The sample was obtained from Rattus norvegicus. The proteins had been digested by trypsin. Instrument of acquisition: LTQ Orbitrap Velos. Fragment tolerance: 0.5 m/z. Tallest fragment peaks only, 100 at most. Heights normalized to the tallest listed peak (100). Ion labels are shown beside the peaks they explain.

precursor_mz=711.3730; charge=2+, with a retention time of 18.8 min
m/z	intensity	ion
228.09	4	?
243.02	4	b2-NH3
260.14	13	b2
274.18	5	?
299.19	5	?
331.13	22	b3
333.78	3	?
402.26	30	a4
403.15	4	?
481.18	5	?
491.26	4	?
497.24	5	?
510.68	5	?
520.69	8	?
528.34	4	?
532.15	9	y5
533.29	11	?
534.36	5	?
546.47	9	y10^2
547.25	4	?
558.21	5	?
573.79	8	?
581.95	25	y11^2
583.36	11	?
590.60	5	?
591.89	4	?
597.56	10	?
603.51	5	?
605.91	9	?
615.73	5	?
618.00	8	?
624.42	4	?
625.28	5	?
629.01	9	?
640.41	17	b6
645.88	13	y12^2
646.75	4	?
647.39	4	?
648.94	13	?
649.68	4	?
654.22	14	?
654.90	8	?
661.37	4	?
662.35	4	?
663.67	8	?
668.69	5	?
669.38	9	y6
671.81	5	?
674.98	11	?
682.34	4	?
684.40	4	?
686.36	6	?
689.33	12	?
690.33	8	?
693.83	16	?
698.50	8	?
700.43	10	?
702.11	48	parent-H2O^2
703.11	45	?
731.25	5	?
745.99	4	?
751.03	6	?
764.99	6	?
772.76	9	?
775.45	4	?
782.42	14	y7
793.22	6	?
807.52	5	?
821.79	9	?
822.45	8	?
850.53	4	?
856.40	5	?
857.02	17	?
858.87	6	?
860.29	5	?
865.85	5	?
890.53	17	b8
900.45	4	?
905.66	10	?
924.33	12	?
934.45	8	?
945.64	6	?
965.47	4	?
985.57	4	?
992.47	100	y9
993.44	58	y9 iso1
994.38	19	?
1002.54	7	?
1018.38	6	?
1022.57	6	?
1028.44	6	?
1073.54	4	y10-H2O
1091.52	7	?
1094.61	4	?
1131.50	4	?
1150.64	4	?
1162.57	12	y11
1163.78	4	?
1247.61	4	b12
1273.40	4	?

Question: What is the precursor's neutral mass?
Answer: Take the m/z, subtract 1.00728, multiply what remains by 2, and you get 1420.731 Da.

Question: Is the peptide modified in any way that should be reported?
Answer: No, there is none to report.

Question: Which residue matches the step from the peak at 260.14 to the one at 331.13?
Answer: The step is 70.99; alanine (A) has residue mass 71.04 and matches it.

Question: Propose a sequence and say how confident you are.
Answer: MQAVPLLHGEGNR (0.99)

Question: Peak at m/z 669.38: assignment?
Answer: At m/z 669.38: y6, corresponding to the last 6 residues (HGEGNR), charge 1+.

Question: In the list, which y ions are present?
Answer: y5, y6, y7, y9, y10, y11 and y12.